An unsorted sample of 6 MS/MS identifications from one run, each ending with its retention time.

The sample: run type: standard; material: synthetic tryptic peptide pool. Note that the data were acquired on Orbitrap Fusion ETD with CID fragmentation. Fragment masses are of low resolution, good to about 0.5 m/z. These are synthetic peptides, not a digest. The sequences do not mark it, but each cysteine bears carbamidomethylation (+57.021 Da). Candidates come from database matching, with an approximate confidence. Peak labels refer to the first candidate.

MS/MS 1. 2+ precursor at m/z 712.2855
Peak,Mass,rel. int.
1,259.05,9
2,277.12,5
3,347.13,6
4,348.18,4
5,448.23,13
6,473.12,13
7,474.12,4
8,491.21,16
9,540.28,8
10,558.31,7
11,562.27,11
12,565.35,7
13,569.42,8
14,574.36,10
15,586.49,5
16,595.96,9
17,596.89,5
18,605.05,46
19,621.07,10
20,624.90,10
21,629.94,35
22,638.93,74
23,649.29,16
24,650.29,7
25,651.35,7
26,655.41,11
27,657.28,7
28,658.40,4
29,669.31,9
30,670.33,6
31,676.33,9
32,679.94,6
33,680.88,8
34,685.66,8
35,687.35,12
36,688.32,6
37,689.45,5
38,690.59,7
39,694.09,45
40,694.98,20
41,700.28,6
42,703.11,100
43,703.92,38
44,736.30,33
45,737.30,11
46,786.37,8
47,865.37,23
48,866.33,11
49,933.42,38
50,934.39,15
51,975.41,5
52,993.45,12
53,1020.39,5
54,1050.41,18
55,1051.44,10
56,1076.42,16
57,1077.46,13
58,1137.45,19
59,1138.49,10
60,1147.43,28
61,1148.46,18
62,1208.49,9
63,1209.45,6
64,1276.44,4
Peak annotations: 703.11 -> precursor-H2O++ | 638.93 -> b(13)++ | 933.42 -> y(9)+ | 629.94 -> b(13)-H2O++ | 1147.43 -> b(12)+ | 1148.46 -> y(12)+ | 1076.42 -> b(11)+ | 491.21 -> b(5)+ | 934.39 -> y(9)+ 13C | 473.12 -> b(5)-H2O+ | 1077.46 -> y(11)+ | 574.36 -> b(12)++ | 259.05 -> y(2)-H2O+ or b(2)-NH3+ | 786.37 -> b(8)-NH3+ | 657.28 -> b(7)-H2O+ | 347.13 -> b(3)+ | 277.12 -> y(2)+ | 1020.39 -> y(10)+ | 1276.44 -> b(13)+ | 348.18 -> y(3)+
Proposed sequence: CDAGSPSKDSAAEE
Assignment confidence: secure, 99%
Retention time: 12.2 min

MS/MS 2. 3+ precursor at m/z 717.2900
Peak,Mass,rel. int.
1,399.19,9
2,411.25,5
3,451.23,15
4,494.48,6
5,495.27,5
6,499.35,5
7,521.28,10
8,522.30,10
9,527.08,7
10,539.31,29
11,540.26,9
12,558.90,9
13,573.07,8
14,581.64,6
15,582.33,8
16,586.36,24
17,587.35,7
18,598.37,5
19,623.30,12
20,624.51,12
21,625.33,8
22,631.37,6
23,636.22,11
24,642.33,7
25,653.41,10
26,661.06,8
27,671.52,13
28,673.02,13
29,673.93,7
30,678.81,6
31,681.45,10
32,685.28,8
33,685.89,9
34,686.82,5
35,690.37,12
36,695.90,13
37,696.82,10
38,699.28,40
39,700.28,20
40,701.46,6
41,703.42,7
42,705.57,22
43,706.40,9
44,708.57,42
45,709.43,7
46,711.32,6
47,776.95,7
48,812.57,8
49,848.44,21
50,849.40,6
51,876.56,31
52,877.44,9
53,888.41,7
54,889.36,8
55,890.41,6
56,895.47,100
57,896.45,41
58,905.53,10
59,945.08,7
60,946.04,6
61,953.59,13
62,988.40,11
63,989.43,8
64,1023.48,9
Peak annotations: 876.56 -> b(16)++ | 671.52 -> b(7)+ | 988.40 -> b(10)+ | 653.41 -> b(7)-H2O+ | 905.53 -> y(7)+ | 399.19 -> y(3)+ | 558.90 -> b(11)++ | 889.36 -> b(9)+ | 812.57 -> b(15)++ | 989.43 -> b(10)+ 13C | 703.42 -> b(13)++ | 945.08 -> b(17)++ | 776.95 -> b(14)++ | 631.37 -> y(10)++ | 890.41 -> b(9)+ 13C | 598.37 -> y(5)+
Proposed sequence: SGCAASHFAVQECM[Oxidation]AQHQD
Assignment confidence: secure, 99%
Retention time: 22.1 min

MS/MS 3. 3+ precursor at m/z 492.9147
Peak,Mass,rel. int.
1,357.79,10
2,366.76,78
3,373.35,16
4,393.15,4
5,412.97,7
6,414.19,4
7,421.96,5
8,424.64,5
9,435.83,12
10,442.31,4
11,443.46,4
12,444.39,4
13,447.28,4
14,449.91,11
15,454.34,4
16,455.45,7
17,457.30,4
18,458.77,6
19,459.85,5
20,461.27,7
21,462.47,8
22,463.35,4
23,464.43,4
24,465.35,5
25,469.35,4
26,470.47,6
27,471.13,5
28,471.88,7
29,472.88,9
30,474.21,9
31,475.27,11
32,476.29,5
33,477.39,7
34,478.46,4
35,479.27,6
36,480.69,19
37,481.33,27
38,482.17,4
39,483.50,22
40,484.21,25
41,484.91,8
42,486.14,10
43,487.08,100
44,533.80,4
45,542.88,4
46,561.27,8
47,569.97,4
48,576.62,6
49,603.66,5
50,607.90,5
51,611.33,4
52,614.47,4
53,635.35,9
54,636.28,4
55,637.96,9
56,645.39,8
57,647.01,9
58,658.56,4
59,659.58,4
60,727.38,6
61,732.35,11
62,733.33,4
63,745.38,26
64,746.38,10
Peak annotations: 487.08 -> precursor-H2O+++ | 366.76 -> y(7)++ | 745.38 -> b(8)+ | 373.35 -> b(8)++ | 732.35 -> y(7)+ | 746.38 -> b(8)+ 13C | 647.01 -> y(13)++ | 635.35 -> y(6)+ | 474.21 -> y(4)-NH3+ | 484.91 -> b(11)-H2O++ | 733.33 -> y(7)+ 13C | 393.15 -> b(4)+ | 636.28 -> y(6)+ 13C
Proposed sequence: ALAHPAPSPGSCSPK
Assignment confidence: secure, 99%
Retention time: 16.4 min

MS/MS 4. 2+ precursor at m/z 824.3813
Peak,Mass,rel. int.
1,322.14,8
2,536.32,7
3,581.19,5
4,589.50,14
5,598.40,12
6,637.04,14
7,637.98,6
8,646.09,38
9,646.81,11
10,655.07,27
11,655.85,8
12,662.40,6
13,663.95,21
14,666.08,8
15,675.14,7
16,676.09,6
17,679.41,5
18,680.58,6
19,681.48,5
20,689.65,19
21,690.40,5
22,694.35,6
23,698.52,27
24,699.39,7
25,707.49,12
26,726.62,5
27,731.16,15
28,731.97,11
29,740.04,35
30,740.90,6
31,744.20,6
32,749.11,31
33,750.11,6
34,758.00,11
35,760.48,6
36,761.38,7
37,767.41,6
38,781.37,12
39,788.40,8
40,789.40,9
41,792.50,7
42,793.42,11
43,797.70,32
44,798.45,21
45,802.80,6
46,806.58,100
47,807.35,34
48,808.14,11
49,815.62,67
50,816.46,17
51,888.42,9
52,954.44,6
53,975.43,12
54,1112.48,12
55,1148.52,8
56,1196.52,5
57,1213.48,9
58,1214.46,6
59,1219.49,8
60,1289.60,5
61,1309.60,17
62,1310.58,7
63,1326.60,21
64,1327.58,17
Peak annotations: 815.62 -> precursor-H2O++ | 749.11 -> b(7)-NH3+ or b(15)-H2O++ | 663.95 -> b(13)++ | 1326.60 -> b(13)+ | 1309.60 -> b(13)-NH3+ | 1327.58 -> b(13)+ 13C | 637.04 -> y(6)+ | 707.49 -> b(14)++ | 1112.48 -> b(11)+ | 781.37 -> y(8)+ | 758.00 -> b(15)++ | 1213.48 -> b(12)+ | 322.14 -> y(3)+ | 1310.58 -> b(13)-NH3+ 13C | 536.32 -> y(5)+ | 1214.46 -> b(12)+ 13C | 637.98 -> y(6)+ 13C | 694.35 -> y(7)+ | 760.48 -> y(15)++ | 662.40 -> b(6)-NH3+ | 954.44 -> b(9)+ | 679.41 -> b(6)+ | 1196.52 -> b(12)-NH3+
Proposed sequence: QTHPTNSTSGTTLSTD
Assignment confidence: secure, 99%
Retention time: 17.4 min

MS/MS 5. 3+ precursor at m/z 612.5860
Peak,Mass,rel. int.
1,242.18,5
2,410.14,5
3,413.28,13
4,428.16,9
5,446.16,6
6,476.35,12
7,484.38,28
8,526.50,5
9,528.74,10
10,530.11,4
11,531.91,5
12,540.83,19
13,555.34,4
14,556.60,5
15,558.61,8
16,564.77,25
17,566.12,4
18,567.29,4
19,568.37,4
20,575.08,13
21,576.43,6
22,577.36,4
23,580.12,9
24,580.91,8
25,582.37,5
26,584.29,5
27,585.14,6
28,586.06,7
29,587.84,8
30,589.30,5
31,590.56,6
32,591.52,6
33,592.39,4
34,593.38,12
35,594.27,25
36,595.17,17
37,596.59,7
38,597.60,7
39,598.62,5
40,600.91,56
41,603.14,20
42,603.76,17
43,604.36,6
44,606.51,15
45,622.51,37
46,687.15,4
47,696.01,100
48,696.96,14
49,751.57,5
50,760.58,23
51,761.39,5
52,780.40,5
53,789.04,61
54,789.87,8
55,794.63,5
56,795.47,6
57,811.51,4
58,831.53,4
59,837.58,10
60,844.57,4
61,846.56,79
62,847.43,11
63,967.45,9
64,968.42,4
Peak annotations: 696.01 -> y(10)++ | 846.56 -> y(13)++ | 789.04 -> y(12)++ | 622.51 -> y(9)++ | 564.77 -> y(13)+++ | 760.58 -> y(11)++ | 540.83 -> y(8)++ | 575.08 -> b(6)-H2O+ | 593.38 -> b(6)+ | 476.35 -> y(7)++ | 837.58 -> y(6)+ or y(13)-H2O++ | 428.16 -> b(5)-H2O+ | 446.16 -> b(5)+ | 831.53 -> b(14)++
Proposed sequence: GSDGEFYENHCEVHR
Assignment confidence: secure, 99%
Retention time: 20.0 min

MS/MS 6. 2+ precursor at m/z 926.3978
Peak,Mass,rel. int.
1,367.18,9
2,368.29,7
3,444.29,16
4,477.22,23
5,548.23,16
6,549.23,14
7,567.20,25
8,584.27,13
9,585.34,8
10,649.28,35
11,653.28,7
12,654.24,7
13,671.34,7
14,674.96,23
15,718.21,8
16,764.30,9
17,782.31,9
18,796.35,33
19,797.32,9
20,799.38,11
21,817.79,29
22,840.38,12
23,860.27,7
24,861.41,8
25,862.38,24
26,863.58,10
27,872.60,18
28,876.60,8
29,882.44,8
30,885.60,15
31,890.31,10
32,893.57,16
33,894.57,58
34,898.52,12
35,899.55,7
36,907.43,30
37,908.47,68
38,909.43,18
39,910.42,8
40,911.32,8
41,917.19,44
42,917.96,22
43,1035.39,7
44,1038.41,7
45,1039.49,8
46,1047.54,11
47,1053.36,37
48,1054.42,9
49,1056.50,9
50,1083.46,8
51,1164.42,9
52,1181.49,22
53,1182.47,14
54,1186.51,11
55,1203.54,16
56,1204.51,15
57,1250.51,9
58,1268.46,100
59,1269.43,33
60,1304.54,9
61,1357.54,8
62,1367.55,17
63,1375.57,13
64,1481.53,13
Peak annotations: 1268.46 -> y(11)+ | 917.19 -> precursor-H2O++ | 1053.36 -> y(9)+ | 649.28 -> y(6)+ | 796.35 -> y(7)+ | 1269.43 -> y(11)+ 13C | 567.20 -> b(6)-NH3+ | 477.22 -> y(4)+ | 1181.49 -> y(10)+ | 1367.55 -> y(12)+ | 1203.54 -> b(11)+ | 548.23 -> y(5)+ | 1204.51 -> b(11)+ 13C | 1182.47 -> y(10)+ 13C | 1375.57 -> b(13)+ | 1481.53 -> y(13)+ | 584.27 -> b(6)+ | 1186.51 -> b(11)-NH3+ | 799.38 -> b(8)+ | 1304.54 -> b(12)+ | 782.31 -> b(8)-NH3+ | 797.32 -> y(7)+ 13C | 1056.50 -> b(10)+ | 1250.51 -> y(11)-H2O+ | 1054.42 -> y(9)+ 13C | 1039.49 -> b(10)-NH3+ | 1357.54 -> b(13)-H2O+ | 671.34 -> b(7)+ | 654.24 -> b(7)-NH3+ | 1038.41 -> b(10)-H2O+ | 1035.39 -> y(9)-H2O+ | 653.28 -> b(7)-H2O+
Proposed sequence: GPSENVSQEQFTASM[Oxidation]SH
Assignment confidence: secure, 99%
Retention time: 23.9 min